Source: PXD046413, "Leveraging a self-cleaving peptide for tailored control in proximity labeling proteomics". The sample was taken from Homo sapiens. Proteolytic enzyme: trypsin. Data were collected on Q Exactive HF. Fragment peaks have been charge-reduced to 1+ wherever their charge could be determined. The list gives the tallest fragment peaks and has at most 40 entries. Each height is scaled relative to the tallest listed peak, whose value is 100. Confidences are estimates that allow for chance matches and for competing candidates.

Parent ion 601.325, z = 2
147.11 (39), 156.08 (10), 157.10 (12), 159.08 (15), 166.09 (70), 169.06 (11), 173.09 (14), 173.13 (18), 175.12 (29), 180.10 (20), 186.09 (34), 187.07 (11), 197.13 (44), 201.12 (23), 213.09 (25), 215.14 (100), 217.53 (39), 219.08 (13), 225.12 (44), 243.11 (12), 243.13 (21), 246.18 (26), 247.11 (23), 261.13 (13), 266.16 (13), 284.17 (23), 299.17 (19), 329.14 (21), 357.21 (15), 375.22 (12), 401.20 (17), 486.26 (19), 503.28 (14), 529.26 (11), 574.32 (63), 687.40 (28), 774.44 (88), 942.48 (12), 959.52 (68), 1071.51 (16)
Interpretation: ELGQSLAQEVK
Reliability: firm
Molecular formula: C51H88N14O19
Explained intensity: 60%
Cleavages seen: 8 of 10
Source protein: Alanine--tRNA ligase, mitochondrial (AARS2, Q5JTZ9)
Residues: 791-801
Order not shown by the fragments: E1-L2, G3-Q4
Assigned peaks:
147.11 39 y1
156.08 10 none
157.10 12 none
159.08 15 none
166.09 70 none
169.06 11 none
173.09 14 none
173.13 18 internal SL-CO
175.12 29 none
180.10 20 none
186.09 34 internal GQ
187.07 11 none
197.13 44 none
201.12 23 internal SL
213.09 25 none
215.14 100 a2
217.53 39 none
219.08 13 none
225.12 44 b2-H2O
243.11 12 none
243.13 21 b2
246.18 26 y2
247.11 23 none
261.13 13 none
266.16 13 none
284.17 23 none
299.17 19 internal LGQ
329.14 21 internal AQE
357.21 15 y3-H2O
375.22 12 y3
401.20 17 none
486.26 19 y4-NH3
503.28 14 y4
529.26 11 none
574.32 63 y5
687.40 28 y6
774.44 88 y7
942.48 12 y9-NH3
959.52 68 y9
1071.51 16 none